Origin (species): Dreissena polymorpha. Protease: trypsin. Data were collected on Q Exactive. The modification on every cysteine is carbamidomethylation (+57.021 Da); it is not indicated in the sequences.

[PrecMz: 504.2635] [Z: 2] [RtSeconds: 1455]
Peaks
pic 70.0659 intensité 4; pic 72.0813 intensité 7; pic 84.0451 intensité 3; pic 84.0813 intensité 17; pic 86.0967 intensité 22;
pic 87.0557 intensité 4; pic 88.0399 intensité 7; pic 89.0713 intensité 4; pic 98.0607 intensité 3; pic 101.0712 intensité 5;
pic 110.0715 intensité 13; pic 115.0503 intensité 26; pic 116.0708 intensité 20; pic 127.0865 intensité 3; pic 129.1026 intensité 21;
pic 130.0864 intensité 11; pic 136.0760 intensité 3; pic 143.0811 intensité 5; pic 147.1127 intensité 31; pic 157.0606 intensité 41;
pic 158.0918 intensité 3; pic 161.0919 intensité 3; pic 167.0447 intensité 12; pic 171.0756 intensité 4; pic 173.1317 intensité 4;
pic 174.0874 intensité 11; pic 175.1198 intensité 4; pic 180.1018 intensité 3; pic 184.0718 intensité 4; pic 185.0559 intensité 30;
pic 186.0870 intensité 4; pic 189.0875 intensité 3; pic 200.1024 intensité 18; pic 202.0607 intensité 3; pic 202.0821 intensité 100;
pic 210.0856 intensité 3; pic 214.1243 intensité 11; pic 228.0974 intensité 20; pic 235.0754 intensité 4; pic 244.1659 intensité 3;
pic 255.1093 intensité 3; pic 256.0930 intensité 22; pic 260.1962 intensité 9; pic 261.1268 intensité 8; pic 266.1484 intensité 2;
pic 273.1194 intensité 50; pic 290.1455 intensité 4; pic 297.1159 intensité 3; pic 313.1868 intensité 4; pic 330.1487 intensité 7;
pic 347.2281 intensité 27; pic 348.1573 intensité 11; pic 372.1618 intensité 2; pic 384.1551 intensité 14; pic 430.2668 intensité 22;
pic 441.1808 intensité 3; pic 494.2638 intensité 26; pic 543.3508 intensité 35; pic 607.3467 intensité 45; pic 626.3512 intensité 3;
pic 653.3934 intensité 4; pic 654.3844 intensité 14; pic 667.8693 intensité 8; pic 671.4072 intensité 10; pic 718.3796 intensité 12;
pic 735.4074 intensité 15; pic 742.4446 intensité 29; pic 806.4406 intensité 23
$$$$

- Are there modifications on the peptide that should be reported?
  Yes; oxidation on M6.

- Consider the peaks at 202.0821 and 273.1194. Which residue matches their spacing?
  The interval measures 71.0373 and matches alanine (A), residue mass 71.0371.

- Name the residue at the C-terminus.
  K, that is, lysine.

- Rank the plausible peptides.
  SNAQIM[Oxidation]SIK
Reliability: 99%

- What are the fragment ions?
  84.0451 -> imm(Q-NH3), 84.0813 -> imm(K-NH3), 86.0967 -> imm(L/I), 87.0557 -> imm(N), 101.0712 -> imm(Q), 129.1026 -> y1-H2O, 130.0864 -> y1-NH3, 147.1127 -> y1, 158.0918 -> int NA-CO, 174.0874 -> a2, 184.0718 -> b2-H2O, 185.0559 -> b2-NH3, 186.0870 -> int NA, 200.1024 -> int AQ, 202.0821 -> b2, 235.0754 -> int M[Oxidation]S, 255.1093 -> b3-H2O, 256.0930 -> b3-NH3, 260.1962 -> y2, 261.1268 -> int IM[Oxidation], 273.1194 -> b3, 313.1868 -> int AQI, 330.1487 -> int IM[Oxidation]S-H2O, 347.2281 -> y3, 348.1573 -> int IM[Oxidation]S, 384.1551 -> b4-NH3, 430.2668 -> y4-CH4SO, 494.2638 -> y4, 543.3508 -> y5-CH4SO, 607.3467 -> y5, 671.4072 -> y6-CH4SO, 718.3796 -> y6-NH3, 735.4074 -> y6, 742.4446 -> y7-CH4SO, 806.4406 -> y7